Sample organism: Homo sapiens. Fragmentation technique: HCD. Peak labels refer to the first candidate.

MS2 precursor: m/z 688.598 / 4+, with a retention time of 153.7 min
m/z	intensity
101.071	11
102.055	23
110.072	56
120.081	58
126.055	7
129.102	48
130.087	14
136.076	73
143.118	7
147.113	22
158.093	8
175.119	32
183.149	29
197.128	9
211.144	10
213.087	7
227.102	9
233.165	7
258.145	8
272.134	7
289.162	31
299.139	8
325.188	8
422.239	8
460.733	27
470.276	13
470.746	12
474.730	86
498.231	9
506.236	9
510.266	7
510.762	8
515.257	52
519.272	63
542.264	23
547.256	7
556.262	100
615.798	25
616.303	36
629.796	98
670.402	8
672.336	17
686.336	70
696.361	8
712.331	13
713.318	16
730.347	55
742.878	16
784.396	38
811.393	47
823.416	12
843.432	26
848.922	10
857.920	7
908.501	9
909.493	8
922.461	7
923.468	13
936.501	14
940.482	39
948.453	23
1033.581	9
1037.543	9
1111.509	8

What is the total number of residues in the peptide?
A total of 23 residues.

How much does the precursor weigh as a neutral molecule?
The m/z less the proton mass (1.00728), all multiplied by 4, is 2750.363 Da.

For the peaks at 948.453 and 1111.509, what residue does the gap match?
Gap 163.056: tyrosine (Y), residue mass 163.063.

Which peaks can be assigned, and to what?
175.12 [y1 +R]; 289.16 [y2 +N]; 515.26 [y4 +PE]; 616.30 [y5 +T]; 730.35 [y6 +N]; 843.43 [y7 +L]; 940.48 [y8 +P]; 470.75 [y8++]; 1037.54 [y9 +P]; 519.27 [y9++]; 470.28 [b4]; 696.36 [b6 +PE]; 811.39 [b7 +D]; 948.45 [b8 +H]; 474.73 [b8++]; 1111.51 [b9 +Y]; 556.26 [b9++]; 629.80 [b10++ +F]; 686.34 [b11++ +L]; 742.88 [b12++ +L]; 857.92 [b14++ +TE]; 158.09 [y1-NH3]; 272.13 [y2-NH3]; 498.23 [y4-NH3]; 712.33 [y6-H2O]; 713.32 [y6-NH3]; 510.27 [y9-H2O++]; 510.76 [y9-NH3++]; 547.26 [b9-H2O++]; 784.40 [b13-H2O++]; 848.92 [b14-H2O++]; 183.15 [internal PL-CO]; 211.14 [internal PL]; 227.10 [internal EP]; 325.19 [internal PLN]; 422.24 [internal PPLN]; 102.06 [imm. E]; 110.07 [imm. H]; 120.08 [imm. F]; 136.08 [imm. Y]

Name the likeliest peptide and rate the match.
LRAEPEDHYFLLTEPPLNTPENR (0.99)